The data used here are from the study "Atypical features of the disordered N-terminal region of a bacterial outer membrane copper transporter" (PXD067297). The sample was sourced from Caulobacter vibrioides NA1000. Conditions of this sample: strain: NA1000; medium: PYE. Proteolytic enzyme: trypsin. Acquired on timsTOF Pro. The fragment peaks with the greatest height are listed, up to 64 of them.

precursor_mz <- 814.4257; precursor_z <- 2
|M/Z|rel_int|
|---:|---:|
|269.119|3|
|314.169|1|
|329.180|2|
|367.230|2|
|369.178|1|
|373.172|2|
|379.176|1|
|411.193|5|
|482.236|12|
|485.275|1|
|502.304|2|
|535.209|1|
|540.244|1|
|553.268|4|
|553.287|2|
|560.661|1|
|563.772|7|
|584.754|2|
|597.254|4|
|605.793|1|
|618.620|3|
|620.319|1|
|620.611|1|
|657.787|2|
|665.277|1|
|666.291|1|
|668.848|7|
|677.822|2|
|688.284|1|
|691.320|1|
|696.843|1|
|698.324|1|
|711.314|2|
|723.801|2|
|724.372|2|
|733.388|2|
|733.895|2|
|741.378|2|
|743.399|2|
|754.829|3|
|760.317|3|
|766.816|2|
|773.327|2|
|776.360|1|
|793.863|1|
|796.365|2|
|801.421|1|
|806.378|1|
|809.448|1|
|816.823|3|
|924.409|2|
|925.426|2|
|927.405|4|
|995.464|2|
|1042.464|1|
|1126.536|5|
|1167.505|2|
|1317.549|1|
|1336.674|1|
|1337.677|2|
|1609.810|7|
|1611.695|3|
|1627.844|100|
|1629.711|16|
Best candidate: YKPLPNGDNPNSAIK - 90%
Modified residues: none; Elemental formula: C72H114N20O23; Calculated monoisotopic mass: 1626.8366 Da; Cleavages seen: 6 of 14; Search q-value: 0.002; Protein: Glutamate synthase [NADPH] large chain (gltB, A0A0H3CDU5); Protein's organism: Caulobacter vibrioides; Order taken from the database: Y1-K2, P5-D8, N9-N11, S12-I14
Interpreted peaks:
b4-NH3+: 485.275
b4+: 502.304
y11++: 563.772
b11++: 605.793
y12++: 620.319
y13++: 668.848
y14-NH3++: 724.372
b14++: 741.378
y7+: 743.399
y11+: 1126.536
y13+: 1336.674
y13+ iso1: 1337.677
parent+: 1627.844